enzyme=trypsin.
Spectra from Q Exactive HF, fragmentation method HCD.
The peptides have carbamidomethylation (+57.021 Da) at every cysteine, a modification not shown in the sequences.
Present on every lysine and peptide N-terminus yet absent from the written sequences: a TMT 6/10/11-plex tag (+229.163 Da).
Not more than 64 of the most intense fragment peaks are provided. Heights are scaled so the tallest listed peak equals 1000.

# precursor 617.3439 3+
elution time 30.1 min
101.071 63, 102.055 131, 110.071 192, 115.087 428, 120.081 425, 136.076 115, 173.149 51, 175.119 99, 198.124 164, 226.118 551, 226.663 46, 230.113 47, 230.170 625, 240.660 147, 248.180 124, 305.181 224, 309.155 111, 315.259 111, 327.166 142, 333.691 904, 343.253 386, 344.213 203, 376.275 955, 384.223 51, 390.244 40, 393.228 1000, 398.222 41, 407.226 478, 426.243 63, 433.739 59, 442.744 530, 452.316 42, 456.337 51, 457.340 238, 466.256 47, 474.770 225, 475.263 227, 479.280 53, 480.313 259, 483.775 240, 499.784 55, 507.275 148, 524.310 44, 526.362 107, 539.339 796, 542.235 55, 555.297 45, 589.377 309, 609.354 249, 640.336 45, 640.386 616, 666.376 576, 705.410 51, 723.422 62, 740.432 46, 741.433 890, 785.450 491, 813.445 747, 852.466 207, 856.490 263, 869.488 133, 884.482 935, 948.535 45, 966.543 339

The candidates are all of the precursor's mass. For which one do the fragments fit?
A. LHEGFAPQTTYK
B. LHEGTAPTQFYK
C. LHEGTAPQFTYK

It is A, LHEGFAPQTTYK.

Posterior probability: 99%
What each peak is: [(376.275, "y1"), (884.482, "b6"), (333.691, "b4^2"), (741.433, "y4"), (539.339, "y2"), (813.445, "b5"), (230.170, "intact tag"), (640.386, "y3"), (666.376, "b4"), (226.118, "int. PQ"), (442.744, "b6^2"), (785.450, "a5"), (407.226, "b5^2"), (120.081, "Imm-F"), (343.253, "b1"), (966.543, "y6"), (856.490, "a6"), (480.313, "b2"), (609.354, "b3"), (483.775, "y6^2"), (475.263, "y6-NH3^2"), (474.770, "y6-H2O^2"), (305.181, "b3^2"), (852.466, "y5-NH3"), (110.071, "Imm-H"), (198.124, "int. PQ-CO"), (240.660, "b2^2"), (327.166, "int. PQT"), (869.488, "y5"), (102.055, "Imm-E"), (136.076, "Imm-Y"), (315.259, "a1"), (309.155, "int. PQT-H2O"), (426.243, "y5-H2O^2"), (101.071, "Imm-Q"), (723.422, "y4-H2O"), (433.739, "b6-H2O^2"), (230.113, "int. QT"), (948.535, "y6-H2O"), (555.297, "b8^2"), (452.316, "a2"), (398.222, "b5-H2O^2")]